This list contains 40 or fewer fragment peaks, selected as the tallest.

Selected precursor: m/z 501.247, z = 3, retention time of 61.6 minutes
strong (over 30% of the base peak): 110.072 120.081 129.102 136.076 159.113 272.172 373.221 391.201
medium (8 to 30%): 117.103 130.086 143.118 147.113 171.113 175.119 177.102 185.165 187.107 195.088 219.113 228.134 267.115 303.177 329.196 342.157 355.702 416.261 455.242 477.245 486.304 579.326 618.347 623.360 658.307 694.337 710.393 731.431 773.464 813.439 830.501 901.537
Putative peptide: SVFGHIC(+47.98)SHLTPR (prob. 85%)
PTMs: trioxidation on C7; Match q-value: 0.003; From protein: Myb-binding protein 1A (MYBBP1A, Q9BQG0); Position in protein: 672-684; Organism: Homo sapiens; Precursor neutral mass: 1500.719 Da
Ions assigned:
y1: 175.119
y2: 272.172
y3: 373.221
y4: 486.304
y5: 623.360
y6: 710.393
y6^2: 355.702
y11^2: 658.307
b2: 187.107
b4: 391.201
y5-18^2: 303.177
a2: 159.113
internal GH: 195.088
internal FGH: 342.157
internal FGHI: 455.242
imm. H: 110.072
imm. F: 120.081

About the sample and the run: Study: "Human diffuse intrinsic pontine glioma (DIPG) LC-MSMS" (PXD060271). Material from Homo sapiens was analysed. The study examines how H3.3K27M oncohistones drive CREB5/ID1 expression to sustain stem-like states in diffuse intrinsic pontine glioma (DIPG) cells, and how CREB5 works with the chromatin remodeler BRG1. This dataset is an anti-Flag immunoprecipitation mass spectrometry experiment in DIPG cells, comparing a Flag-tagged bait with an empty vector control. Recorded for this sample: material: cells; extract: anti-Flag immunoprecipitation. Cleavage enzyme: trypsin. Data were collected with HCD fragmentation on Q Exactive HF.